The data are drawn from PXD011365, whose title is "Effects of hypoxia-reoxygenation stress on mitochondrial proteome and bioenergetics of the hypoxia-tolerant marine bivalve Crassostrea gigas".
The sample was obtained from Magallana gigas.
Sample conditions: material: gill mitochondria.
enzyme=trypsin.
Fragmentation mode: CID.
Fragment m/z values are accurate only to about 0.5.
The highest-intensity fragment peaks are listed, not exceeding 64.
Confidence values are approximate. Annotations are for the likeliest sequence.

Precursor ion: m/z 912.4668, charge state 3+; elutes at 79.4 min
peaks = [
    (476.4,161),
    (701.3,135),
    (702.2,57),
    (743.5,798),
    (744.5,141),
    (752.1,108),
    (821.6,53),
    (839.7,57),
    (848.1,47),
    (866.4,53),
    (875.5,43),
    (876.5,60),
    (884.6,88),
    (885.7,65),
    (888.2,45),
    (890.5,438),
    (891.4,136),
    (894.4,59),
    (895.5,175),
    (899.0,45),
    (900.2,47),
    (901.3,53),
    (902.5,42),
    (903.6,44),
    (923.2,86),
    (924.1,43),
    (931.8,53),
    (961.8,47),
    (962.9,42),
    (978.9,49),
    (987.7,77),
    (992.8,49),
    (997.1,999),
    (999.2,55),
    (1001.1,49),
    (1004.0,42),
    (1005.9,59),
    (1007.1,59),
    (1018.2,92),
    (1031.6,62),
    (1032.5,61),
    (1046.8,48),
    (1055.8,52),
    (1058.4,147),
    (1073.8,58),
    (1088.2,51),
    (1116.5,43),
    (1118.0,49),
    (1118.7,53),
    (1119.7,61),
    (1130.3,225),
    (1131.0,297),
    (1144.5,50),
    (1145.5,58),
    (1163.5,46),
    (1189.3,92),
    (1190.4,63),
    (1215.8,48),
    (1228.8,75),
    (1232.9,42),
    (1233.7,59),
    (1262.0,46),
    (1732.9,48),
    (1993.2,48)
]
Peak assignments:
y4: 476.4
y7 +PGI: 743.5
y8 +F: 890.5
y10 +DL: 1118.7
y11 +D: 1233.7
y15++: 839.7
y18++ +PLF: 1018.2
b6: 701.3
b9 +PLF: 1058.4
b10 +M: 1189.3
b13++ +SLI: 752.1
b15 +DD: 1732.9
b16++ +L: 923.2
b17++ +F: 997.1
b20++ +PGI: 1130.3
b22-H2O++: 1228.8
b6 isotope: 702.2
y7 isotope: 744.5
y8 isotope: 891.4
b10 isotope: 1190.4
Proposed sequence: LVDEDEPLFMSLIDDLFPGITLDK
Estimated confidence: fairly high, 90%
Alternative assignments: none
PTMs: none
Precursor mass error: +4.5 ppm
Bonds covered: 9 of 23
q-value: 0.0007
Measured neutral mass: 2734.379 Da